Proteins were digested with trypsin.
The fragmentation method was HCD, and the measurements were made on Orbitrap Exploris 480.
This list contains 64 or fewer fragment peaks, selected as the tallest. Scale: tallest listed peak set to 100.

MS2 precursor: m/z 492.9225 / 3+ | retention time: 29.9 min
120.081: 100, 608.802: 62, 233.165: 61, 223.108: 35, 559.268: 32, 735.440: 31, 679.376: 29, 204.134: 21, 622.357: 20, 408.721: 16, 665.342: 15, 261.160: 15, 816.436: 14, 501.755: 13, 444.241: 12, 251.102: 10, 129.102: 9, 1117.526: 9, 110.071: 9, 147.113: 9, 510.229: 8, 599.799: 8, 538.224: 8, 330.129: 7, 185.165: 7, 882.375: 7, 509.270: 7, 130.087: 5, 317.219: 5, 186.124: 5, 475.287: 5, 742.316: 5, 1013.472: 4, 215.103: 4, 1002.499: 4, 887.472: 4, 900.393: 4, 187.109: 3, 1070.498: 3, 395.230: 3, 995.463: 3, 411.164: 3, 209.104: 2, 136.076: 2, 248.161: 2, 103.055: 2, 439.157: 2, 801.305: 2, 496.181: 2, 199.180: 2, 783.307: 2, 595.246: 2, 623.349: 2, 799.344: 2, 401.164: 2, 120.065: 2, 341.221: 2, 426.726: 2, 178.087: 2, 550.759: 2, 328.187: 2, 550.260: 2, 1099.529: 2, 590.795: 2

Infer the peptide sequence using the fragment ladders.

The precursor at m/z 492.9225, charge 3+, has a neutral mass of 1475.746 Da.

y fragments, read from the C-terminus, starting with one water and one proton (19.018):
y1 147.113: +128.095 = K
y2 204.134: +57.021 = G
y3 317.219: +113.085 = L/I
y5 475.287: +158.068 = possibly A + S, or G + T
y6 622.357: +147.070 = F
y7 679.376: +57.019 = G
y8 816.436: +137.060 = H
y9 887.472: +71.036 = A
y10 1002.499: +115.027 = D
y11 1117.526: +115.027 = D
MH+ minus the last y ion: 359.23 = a gap of unknown composition

Partial sequence: <gap 359.23>DDAHGF<gap 158.068>LGK. Mass does not tell L from I, so L stands for either.

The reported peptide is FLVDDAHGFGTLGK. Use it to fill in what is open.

- FLV: calculated 359.221, observed 359.23
- GT: calculated 158.069, observed 158.068
Total: 1475.741 Da calculated, 1475.746 Da from the precursor.

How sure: near certain, 99%
Annotation:
- 110.071: imm H
- 120.081: imm F
- 129.102: y1-H2O
- 130.087: y1-NH3
- 147.113: y1
- 186.124: y2-H2O
- 187.109: y2-NH3
- 204.134: y2
- 209.104: internal-AH
- 215.103: internal-VD
- 233.165: a2
- 261.160: b2
- 317.219: y3
- 328.187: internal-LVD
- 330.129: internal-VDD
- 401.164: internal-VDDA
- 408.721: y8(2+)
- 439.157: internal-DDAH
- 444.241: y9(2+)
- 475.287: y5
- 501.755: y10(2+)
- 550.260: y11-H2O(2+)
- 550.759: y11-NH3(2+)
- 559.268: y11(2+)
- 599.799: y12-H2O(2+)
- 608.802: y12(2+)
- 622.357: y6
- 665.342: y13(2+)
- 679.376: y7
- 816.436: y8
- 887.472: y9
- 1002.499: y10
- 1117.526: y11